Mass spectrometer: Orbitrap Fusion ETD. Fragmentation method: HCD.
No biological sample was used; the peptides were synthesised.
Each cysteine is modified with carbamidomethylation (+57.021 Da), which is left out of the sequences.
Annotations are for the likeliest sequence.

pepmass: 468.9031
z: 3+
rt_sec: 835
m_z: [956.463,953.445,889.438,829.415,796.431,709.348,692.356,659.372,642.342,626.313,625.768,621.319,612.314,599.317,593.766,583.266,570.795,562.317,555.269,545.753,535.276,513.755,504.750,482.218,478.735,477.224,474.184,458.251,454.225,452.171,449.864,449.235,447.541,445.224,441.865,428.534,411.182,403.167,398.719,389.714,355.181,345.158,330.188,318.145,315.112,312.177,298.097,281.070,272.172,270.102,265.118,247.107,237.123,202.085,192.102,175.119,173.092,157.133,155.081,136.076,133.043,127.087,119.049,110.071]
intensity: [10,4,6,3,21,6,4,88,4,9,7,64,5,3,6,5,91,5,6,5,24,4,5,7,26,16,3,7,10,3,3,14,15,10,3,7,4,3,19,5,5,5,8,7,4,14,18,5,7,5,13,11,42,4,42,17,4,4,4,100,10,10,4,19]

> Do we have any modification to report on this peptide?
No modifications to list.

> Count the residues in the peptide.
11 amino acid residues.

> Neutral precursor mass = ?
1403.687 Da, which is the difference m/z − 1.00728 multiplied by 3.

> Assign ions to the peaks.
* 136.076 = immonium Y
* 570.795 = y9++
* 659.372 = y5
* 621.319 = y10++
* 237.123 = a2
* 478.735 = b8++
* 535.276 = y8++
* 796.431 = y6
* 398.719 = y6++
* 110.071 = immonium H
* 298.097 = internal CH
* 175.119 = y1
* 449.235 = b4
* 312.177 = y2
* 265.118 = b2
* 247.107 = b2-H2O
* 133.043 = immonium C(cam)
* 956.463 = b8
* 330.188 = y5++
* 318.145 = b3-H2O
* 482.218 = internal ALCH
* 562.317 = y4
* 270.102 = internal CH-CO
* 612.314 = y10-H2O++
* 345.158 = internal ALC
* 155.081 = internal TA-H2O
* 642.342 = y5-NH3
* 173.092 = internal TA
* 411.182 = internal LCH

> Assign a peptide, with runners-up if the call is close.
YTALCHPLHHR
Certainty: almost certain
Other possibilities: none

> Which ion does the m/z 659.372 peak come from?
Assignment for m/z 659.372: y5, i.e. the last 5 residues (PLHHR), charge 1+.

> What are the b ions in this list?
b2, b4 and b8.